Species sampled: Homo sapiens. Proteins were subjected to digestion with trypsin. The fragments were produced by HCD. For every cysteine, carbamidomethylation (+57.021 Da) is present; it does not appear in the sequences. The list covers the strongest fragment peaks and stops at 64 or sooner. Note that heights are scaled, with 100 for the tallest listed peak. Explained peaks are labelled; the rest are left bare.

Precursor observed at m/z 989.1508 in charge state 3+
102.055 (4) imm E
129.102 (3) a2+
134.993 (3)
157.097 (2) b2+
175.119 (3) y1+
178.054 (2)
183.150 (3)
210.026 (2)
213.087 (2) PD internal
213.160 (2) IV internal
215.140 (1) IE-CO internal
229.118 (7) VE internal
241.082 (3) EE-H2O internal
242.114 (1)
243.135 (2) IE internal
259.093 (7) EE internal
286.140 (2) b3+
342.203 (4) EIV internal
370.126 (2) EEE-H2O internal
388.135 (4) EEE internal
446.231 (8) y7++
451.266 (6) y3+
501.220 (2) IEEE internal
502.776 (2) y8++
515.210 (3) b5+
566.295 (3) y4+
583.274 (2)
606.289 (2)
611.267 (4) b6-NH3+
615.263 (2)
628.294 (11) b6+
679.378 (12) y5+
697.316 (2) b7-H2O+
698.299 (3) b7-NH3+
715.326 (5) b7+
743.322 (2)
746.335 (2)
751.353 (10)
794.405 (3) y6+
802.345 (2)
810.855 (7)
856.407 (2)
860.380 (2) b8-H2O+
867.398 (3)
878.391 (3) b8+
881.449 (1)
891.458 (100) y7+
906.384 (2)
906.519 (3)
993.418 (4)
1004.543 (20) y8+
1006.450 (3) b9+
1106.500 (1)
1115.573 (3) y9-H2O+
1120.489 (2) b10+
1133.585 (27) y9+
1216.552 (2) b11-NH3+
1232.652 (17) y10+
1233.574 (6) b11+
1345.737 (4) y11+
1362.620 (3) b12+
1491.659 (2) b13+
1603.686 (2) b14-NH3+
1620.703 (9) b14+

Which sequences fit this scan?
GVENDLSYQNIEEEIVELPDLDYLR
Certainty: 0.99
Not ruled out: none found

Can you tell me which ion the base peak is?
The annotation at m/z 891.458 is y7+, which stands for the last 7 residues (PDLDYLR), charge 1+.